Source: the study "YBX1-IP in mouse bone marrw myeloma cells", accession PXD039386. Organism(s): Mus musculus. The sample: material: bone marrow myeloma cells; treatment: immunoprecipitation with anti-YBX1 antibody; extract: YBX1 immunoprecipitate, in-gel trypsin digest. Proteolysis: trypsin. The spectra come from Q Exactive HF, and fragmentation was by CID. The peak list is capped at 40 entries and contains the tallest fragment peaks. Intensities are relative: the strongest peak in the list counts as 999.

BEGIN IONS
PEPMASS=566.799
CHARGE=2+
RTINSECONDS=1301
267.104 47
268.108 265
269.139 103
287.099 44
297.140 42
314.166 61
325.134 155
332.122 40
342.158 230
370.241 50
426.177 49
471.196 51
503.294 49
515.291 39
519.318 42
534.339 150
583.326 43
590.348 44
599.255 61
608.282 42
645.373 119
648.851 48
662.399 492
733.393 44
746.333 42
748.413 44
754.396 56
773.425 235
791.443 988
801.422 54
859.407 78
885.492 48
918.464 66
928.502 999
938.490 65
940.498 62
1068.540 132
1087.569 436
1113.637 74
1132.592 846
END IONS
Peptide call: [+57.0215]-FHEQFIVR [fair, 75%]; alternatively FH[+57.0215]EQFIVR [speculative, 10%]
Observed mass: 1131.583 Da
Assigned peaks under the best match: y7 at 928.502; y6 at 791.443; prec at 1132.592; y5 at 662.399; y6-H2O at 773.425; b2 at 342.158; y4 at 534.339; y5-NH3 at 645.373; b6 at 859.407; a2 at 314.166; b4 at 599.255; b3 at 471.196; y3-NH3 at 370.241; b5 at 746.333